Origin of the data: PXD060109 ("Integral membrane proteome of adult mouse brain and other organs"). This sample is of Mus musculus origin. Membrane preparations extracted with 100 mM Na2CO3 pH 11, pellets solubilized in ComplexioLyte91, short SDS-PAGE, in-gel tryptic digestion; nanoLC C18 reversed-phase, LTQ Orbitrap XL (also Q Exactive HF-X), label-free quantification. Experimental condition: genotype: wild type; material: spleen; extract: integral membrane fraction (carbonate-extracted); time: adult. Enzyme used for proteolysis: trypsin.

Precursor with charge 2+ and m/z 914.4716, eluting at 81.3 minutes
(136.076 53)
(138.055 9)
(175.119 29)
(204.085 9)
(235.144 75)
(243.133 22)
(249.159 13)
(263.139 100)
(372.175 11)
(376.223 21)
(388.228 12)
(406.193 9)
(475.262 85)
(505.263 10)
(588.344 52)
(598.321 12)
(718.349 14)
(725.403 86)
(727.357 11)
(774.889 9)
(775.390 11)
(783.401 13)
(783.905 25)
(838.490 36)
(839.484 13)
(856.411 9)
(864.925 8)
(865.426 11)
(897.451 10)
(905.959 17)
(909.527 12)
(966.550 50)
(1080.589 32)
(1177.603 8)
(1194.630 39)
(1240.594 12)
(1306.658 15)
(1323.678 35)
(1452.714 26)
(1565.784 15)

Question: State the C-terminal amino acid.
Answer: Arginine (R).

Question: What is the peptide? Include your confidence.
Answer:
- VYLEENNGALHISNVR [0.99]

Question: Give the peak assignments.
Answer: imm. Y 136.08, y1 175.12, a2 235.14, internal-LE 243.13, b2 263.14, internal-LEE 372.18, b3 376.22, y3 388.23, internal-YLE 406.19, y4 475.26, b4 505.26, y5 588.34, y13-NH3 2+ 718.35, y6 725.40, y14-NH3 2+ 774.89, y14-NH3 2+ isotope 775.39, y14 2+ 783.40, y7 838.49, y15-NH3 2+ 856.41, y15 2+ 864.93, y15 2+ isotope 865.43, parent-NH3 2+ 905.96, y8 909.53, y9 966.55, y10 1080.59, y11-NH3 1177.60, y11 1194.63, b11 1240.59, y12-NH3 1306.66, y12 1323.68, y13 1452.71, y14 1565.78

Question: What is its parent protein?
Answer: CD48 antigen (Cd48, P18181), residues 84 to 99.